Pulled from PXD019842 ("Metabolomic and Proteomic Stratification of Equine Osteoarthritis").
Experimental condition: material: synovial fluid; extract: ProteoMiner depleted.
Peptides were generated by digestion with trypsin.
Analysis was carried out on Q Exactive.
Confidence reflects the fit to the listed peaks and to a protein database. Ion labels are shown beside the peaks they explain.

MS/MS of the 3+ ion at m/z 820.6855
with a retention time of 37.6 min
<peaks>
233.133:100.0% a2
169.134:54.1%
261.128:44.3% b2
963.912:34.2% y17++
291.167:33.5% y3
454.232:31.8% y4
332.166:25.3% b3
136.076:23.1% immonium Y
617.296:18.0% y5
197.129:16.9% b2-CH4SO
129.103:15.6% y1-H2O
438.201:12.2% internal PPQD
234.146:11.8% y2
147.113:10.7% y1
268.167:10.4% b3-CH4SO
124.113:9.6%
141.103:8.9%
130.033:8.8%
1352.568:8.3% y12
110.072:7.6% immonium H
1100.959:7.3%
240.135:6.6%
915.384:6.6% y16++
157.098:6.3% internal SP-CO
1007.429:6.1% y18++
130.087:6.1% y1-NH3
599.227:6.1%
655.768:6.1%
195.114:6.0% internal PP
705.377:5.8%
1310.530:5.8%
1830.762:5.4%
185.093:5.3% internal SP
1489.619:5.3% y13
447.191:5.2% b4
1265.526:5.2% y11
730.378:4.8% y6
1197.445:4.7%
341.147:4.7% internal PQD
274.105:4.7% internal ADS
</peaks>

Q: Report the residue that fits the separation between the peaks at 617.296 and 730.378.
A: A gap of 113.082 fits leucine or isoleucine (L/I), residue mass 113.084.

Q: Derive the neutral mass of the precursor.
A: From (m/z − 1.00728) × 3 we get 2459.035 Da.

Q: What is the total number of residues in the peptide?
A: 22 amino acid residues.

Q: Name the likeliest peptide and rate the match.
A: M[Oxidation]LADSPPQDHSC[Carbamidomethyl]C[Carbamidomethyl]SGALYYGSK [high]

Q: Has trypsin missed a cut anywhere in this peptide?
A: Count: 0.

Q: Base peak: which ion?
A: That's a2 at m/z 233.133, in other words the first 2 residues (ML), charge 1+, minus CO.